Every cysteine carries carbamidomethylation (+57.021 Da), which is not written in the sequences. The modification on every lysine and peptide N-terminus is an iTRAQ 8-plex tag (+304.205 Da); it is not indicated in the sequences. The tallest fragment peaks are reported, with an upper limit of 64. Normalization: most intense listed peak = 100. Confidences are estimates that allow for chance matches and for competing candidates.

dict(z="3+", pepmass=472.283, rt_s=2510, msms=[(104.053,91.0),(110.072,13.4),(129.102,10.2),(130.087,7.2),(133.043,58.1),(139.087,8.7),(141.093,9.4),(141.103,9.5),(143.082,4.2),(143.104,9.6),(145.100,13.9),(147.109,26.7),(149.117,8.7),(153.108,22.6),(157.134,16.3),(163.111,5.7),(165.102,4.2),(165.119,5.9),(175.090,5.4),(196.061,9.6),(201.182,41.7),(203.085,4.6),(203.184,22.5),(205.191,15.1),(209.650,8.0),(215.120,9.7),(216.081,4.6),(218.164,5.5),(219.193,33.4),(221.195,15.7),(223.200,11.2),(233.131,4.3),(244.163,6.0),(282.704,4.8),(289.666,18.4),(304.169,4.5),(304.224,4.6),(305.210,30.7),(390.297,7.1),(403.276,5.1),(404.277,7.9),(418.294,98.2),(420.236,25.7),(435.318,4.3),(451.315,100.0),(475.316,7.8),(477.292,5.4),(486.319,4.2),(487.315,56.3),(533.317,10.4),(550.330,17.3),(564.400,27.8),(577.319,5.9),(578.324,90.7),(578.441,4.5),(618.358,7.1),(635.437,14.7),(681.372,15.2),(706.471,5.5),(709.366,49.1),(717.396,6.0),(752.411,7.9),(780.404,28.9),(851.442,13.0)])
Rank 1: LCMAALK
Estimated confidence: 99%
Molecular formula: C48[13C]14H111N15[15N]2O15S2
Share of listed intensity explained: 56%
Bond coverage: 6 of 6
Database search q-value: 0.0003
Observed mass: 1413.827 Da
Identified fragments:
y1: 451.315
b1: 418.294
immonium M: 104.053
b2: 578.324
immonium C(cam): 133.043
b3: 709.366
tag ion: 305.210
b4: 780.404
y2: 564.400
a2: 550.330
a3: 681.372
y3: 635.437
b5: 851.442
a4: 752.411
a1: 390.297
y4: 706.471
internal MA-CO: 175.090
y2++: 282.704
internal MA: 203.085
internal AA: 143.082

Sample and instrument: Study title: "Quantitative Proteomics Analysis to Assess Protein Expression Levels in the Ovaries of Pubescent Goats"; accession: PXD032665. The sample was obtained from Capra hircus. Conditions of this sample: strain: Anhui white goat; material: ovary; itraq mix: prepubertal and pubertal ovaries. Digested with trypsin. Data acquired on Q Exactive HF.